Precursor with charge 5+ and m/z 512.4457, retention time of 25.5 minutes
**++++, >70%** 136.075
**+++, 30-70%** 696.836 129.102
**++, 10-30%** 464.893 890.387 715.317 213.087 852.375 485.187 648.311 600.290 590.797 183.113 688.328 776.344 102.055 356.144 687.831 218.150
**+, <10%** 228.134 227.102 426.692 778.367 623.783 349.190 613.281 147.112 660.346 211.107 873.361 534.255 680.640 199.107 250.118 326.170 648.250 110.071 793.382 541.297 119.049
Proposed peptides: {"LNYKPEEEYPDLSKHN[Deamidated]NHMAK": "probable, 90%", "LNYKPEEEYPDLSKHNN[Deamidated]HMAK": "outside chance, 5%"}
PTMs: deamidation on N16
Chemical formula: C112H168N30O37S
Calculated mass: 2557.1907 Da
Mass error: +0.5 ppm
Intensity explained: 86%
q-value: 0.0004
Protein's organism: Homo sapiens
Order not fixed by the main ion series: L1-N2, Y3-K4, P5-E8, S13-K14, N17-H18
Labelled peaks for the leading candidate:
* 147.112 = y1
* 218.150 = y2
* 349.190 = y3
* 600.290 = y5
* 715.317 = y6
* 852.375 = y7
* 426.692 = y7²⁺
* 534.255 = y9²⁺
* 590.797 = y10²⁺
* 648.311 = y11²⁺
* 696.836 = y12²⁺
* 464.893 = y12³⁺
* 778.367 = y13²⁺
* 680.640 = y17³⁺
* 228.134 = b2
* 129.102 = y1-H2O
* 687.831 = y12-H2O²⁺
* 688.328 = y12-NH3²⁺
* 211.107 = b2-NH3
* 623.783 = b10-NH3²⁺
* 199.107 = internal PE-CO
* 213.087 = internal PD
* 227.102 = internal PE
* 326.170 = internal PDL
* 356.144 = internal PEE
* 485.187 = internal PEEE
* 541.297 = internal PDLSK
* 648.250 = internal PEEEY
* 102.055 = imm. E
* 110.071 = imm. H
* 136.075 = imm. Y

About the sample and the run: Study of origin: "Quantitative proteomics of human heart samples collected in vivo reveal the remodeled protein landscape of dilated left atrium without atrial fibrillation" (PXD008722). Origin (species): Homo sapiens. Sample conditions: material: right atrium biopsy; clinical group: mitral valve regurgitation; fraction: 3. Digestion: trypsin. The peptide ions were fragmented by HCD; the mass spectrometer was Q Exactive.